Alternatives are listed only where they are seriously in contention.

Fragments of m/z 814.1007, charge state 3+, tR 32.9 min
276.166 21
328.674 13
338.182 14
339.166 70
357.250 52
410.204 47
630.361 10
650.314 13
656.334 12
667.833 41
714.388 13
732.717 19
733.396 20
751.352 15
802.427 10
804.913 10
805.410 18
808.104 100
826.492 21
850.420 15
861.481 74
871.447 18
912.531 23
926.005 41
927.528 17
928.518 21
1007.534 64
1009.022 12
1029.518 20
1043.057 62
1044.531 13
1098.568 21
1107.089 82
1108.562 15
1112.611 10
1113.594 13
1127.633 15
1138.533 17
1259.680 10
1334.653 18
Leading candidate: QVQAYEPLRIEADTPVSWPLK, 0.99
Elemental formula: C112H174N28O33
Theoretical neutral mass: 2439.2798 Da
Mass error: +0.2 ppm
Intensity explained: 63%
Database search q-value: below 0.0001
Protein: Polyketide synthase type I (MXAN_3620, Q1D6B6)
Stretches of unproven order: Q1-V2, P7-E11, A12-D13, P15-V16, S17-W18, P19-K21
Assignments:
276.166 21 ?
328.674 13 ?
338.182 14 b3-18
339.166 70 b3-17
357.250 52 y3
410.204 47 b4-17
630.361 10 y5
650.314 13 ?
656.334 12 ?
667.833 41 ?
714.388 13 ?
732.717 19 ?
733.396 20 ?
751.352 15 ?
802.427 10 ?
804.913 10 ?
805.410 18 ?
808.104 100 prec-18^3+
826.492 21 y7
850.420 15 ?
861.481 74 y15^2+
871.447 18 ?
912.531 23 ?
926.005 41 y16^2+
927.528 17 y8
928.518 21 ?
1007.534 64 y17^2+
1009.022 12 ?
1029.518 20 ?
1043.057 62 y18^2+
1044.531 13 ?
1098.568 21 y19-17^2+
1107.089 82 y19^2+
1108.562 15 ?
1112.611 10 ?
1113.594 13 y10
1127.633 15 ?
1138.533 17 ?
1259.680 10 ?
1334.653 18 ?

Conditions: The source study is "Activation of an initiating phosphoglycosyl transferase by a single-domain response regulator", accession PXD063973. The sample analysed here came from Myxococcus xanthus DK 1622. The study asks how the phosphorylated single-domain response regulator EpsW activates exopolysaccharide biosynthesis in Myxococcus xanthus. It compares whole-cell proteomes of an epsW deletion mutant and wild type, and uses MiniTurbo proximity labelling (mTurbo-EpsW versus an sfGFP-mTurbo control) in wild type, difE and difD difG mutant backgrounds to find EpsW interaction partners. Sample conditions: strain: DK1622 background; material: cells. Enzyme used for proteolysis: trypsin. The measurements used Orbitrap Exploris 480 as the mass spectrometer and HCD for fragmentation.